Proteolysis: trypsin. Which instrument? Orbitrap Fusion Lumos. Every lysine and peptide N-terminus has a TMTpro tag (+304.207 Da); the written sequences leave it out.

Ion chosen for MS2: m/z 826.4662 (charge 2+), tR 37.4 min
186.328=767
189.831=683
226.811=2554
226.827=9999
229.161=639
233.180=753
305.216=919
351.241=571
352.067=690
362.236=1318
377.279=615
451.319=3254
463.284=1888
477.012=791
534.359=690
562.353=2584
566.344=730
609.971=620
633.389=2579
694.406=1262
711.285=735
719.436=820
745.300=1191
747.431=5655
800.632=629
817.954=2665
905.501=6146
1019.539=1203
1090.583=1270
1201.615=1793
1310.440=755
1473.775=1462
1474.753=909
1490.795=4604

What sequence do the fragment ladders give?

Precursor record: m/z 826.4662 | charge 2+ | neutral mass 1650.918 Da.

y series from the C-terminal end, starting value H2O + H+ (19.018):
y1 451.319: +432.301 = K(+304.21)
y2 566.344: +115.025 = D
y3 694.406: +128.062 = Q
y5 905.501: +211.095 = possibly N + P (order not shown)
y6 1019.539: +114.038 = N
y7 1090.583: +71.044 = A
Delta (MH+ - last y): 561.34 = possibly A + W, or R + T, after taking off the terminal +304.21 (order not shown)

Reading from the N-terminal end, the b series starts at a proton (1.007):
b1 362.236: +361.229 = G with the terminal +304.21
b2 463.284: +101.048 = T
b3 562.353: +99.069 = V
b4 633.389: +71.036 = A
b5 747.431: +114.042 = N
b? 1201.615: +454.184 = residues not identified by this step
MH+ minus water minus the last b ion: 432.30 = K(+304.21)

Result: GTVAN(211.095 Da)QDK, incomplete where a mass is shown.

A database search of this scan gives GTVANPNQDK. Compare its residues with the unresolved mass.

The gap of 211.095 is PN, calculated 211.096.
Whole peptide: calculated 1650.919 Da, measured 1650.918.

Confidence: 99%
Labelled peaks:
- 305.216: whole tag
- 362.236: b1
- 451.319: y1
- 463.284: b2
- 534.359: a3
- 562.353: b3
- 566.344: y2
- 633.389: b4
- 694.406: y3
- 719.436: a5
- 747.431: b5
- 817.954: precursor-NH3++
- 905.501: y5
- 1019.539: y6
- 1090.583: y7
- 1201.615: b9